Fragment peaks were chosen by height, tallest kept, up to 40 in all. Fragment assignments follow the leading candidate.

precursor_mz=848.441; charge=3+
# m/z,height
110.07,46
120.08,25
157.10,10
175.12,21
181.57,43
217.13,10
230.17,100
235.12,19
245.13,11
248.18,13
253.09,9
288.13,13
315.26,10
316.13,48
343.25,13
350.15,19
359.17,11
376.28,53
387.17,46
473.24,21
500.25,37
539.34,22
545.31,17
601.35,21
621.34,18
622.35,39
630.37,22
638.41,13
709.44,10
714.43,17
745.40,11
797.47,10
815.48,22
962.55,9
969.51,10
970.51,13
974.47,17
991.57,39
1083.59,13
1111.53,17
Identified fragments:
175.12 y1+
630.37 y5+
745.40 y6+
974.47 y8+
1111.53 y9+
601.35 b4+
714.43 b5+
815.48 b6+
962.55 b7+
797.47 b6-H2O+
110.07 H immonium
120.08 F immonium
230.17 whole tag
What it could be: {"(+229.16)-VNGTITFIDEIHNDDGVWLR": 0.90}
Elemental formula: C111[13C]4H176N29[15N]O35 | Cleavages seen: 9 of 19 | Organism: Mus musculus

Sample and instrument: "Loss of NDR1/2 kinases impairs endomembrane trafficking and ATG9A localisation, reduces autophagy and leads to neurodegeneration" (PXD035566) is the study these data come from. Taxonomy: Mus musculus. Conditions of this sample: strain: C57BL/6J background; material: hippocampus; time: postnatal day 20; extract: total proteome (phospho-enrichment flow-through), high-pH reversed-phase fraction; tmt mix: 5 control and 5 Ndr1/2 double knockout hippocampi; fraction: high-pH fraction 4. The peptides come from proteins digested with trypsin. Tandem mass spectra were obtained on Orbitrap Eclipse by means of HCD fragmentation.